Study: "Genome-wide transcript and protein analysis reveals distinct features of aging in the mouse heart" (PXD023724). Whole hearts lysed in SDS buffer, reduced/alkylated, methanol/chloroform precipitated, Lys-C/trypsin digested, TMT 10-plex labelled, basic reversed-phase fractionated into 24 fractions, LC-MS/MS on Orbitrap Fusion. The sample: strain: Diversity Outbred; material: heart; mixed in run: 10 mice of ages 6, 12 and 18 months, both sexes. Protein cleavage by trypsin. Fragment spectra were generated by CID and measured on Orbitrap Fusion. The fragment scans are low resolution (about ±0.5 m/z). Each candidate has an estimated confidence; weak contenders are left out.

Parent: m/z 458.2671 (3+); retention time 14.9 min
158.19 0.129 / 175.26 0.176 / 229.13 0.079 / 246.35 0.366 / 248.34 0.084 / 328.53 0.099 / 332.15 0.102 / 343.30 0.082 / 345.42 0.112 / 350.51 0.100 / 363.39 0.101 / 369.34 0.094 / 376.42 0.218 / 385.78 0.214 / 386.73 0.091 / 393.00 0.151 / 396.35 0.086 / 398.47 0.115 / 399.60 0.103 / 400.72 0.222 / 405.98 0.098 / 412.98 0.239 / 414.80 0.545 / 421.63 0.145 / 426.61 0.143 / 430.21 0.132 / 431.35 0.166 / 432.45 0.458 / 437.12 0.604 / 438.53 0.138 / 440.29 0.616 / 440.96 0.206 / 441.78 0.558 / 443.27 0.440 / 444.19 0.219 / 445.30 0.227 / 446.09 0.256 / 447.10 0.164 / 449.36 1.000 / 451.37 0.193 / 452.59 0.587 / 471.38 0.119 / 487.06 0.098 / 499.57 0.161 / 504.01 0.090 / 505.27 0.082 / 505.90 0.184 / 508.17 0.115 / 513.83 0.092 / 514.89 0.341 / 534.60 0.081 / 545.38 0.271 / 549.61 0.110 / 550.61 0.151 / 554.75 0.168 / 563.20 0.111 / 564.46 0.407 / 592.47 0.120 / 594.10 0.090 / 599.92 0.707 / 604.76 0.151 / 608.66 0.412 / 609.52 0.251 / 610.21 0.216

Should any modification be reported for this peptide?
Yes, report a TMT 6/10/11-plex tag on the N-terminus.

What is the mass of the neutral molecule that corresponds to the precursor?
Using (m/z − 1.00728) × 3, the mass is 1371.779 Da.

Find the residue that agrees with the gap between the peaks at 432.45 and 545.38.
The match is leucine or isoleucine (L/I): gap 112.93, residue mass 113.08.

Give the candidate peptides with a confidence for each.
[TMT6plex]-RQGQELSVAR (almost certain, 99%)

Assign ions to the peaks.
- 175.26: y1
- 229.13: y2-NH3
- 246.35: y2
- 345.42: y3
- 414.80: b5++
- 432.45: y4
- 452.59: precursor-H2O+++
- 471.38: b6++
- 514.89: b7++
- 545.38: y5
- 564.46: b8++
- 599.92: b9++

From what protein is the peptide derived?
UBX domain-containing protein 1 (Ubxn1, Q922Y1), residues 126 to 135.

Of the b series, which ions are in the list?
b5, b6, b7, b8 and b9.

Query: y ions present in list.
y1, y2, y3, y4 and y5.

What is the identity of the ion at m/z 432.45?
m/z: 432.45 | Ion: y4 | Description: the last 4 residues (SVAR), charge 1+